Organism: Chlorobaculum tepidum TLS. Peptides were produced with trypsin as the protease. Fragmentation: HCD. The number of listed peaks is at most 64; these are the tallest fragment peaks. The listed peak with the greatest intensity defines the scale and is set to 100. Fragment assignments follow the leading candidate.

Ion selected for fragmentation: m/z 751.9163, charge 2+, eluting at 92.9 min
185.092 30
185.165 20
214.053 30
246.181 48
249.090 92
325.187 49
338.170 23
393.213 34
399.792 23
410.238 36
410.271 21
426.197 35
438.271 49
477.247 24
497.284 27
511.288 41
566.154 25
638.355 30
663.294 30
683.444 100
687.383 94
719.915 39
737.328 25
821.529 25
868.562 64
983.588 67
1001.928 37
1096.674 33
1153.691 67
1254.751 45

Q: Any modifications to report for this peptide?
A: Yes, list oxidation on M2.

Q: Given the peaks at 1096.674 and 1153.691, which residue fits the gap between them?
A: The difference is 57.017, which corresponds to glycine (G), residue mass 57.021.

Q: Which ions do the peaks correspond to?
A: 246.18 (y2 +VK); 683.44 (y6); 868.56 (y8 +GK); 983.59 (y9 +D); 1096.67 (y10 +L); 1153.69 (y11 +G); 1254.75 (y12 +T); 249.09 (b2 +TM[Oxidation]); 185.09 (b2-CH4SO); 719.92 (precursor-CH4SO 2+); 325.19 (internal-PLN); 438.27 (internal-PLNI)

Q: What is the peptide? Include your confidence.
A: TM[Oxidation]TGLDGKPLNIVK
Match probability: 99%